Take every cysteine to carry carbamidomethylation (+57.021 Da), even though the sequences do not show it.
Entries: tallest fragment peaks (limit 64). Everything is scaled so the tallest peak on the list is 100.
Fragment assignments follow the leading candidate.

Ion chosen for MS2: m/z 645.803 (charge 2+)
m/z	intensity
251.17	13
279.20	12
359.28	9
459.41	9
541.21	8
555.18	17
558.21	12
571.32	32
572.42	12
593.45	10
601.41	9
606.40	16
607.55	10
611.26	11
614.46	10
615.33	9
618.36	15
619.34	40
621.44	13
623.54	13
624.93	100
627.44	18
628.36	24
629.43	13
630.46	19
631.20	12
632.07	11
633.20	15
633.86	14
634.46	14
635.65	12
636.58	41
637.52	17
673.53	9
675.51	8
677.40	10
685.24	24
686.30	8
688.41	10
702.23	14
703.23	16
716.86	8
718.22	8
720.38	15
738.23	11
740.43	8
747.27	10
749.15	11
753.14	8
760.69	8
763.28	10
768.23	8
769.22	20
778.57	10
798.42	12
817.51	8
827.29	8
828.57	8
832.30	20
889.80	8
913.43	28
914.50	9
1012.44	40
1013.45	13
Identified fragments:
359.28: y(3)
571.32: y(5)
685.24: y(6)
798.42: y(7)
913.43: y(8)
1012.44: y(9)
279.20: b(2)
606.40: b(5)
720.38: b(6)
817.51: b(7)
251.17: a(2)
636.58: prec-H2O 2+
572.42: y(5) 13C
686.30: y(6) 13C
914.50: y(8) 13C
1013.45: y(9) 13C
Proposed peptides:
1. MFVDLNPDPDK (99%)
Formula: C57H87N13O19S
Bonds covered: 7 of 10
From protein: Guanine nucleotide-binding protein subunit alpha (CGI_10011708, K1QAV0)
Residues: 306-316
Species: Magallana gigas

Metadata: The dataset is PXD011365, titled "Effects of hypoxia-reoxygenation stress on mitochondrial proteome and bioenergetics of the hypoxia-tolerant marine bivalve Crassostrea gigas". Taxon: Magallana gigas. Experimental condition: material: gill mitochondria; extract: phosphoprotein-enriched mitochondrial proteins. Digestion of the proteins employed trypsin. Fragment tolerance: 0.5 m/z.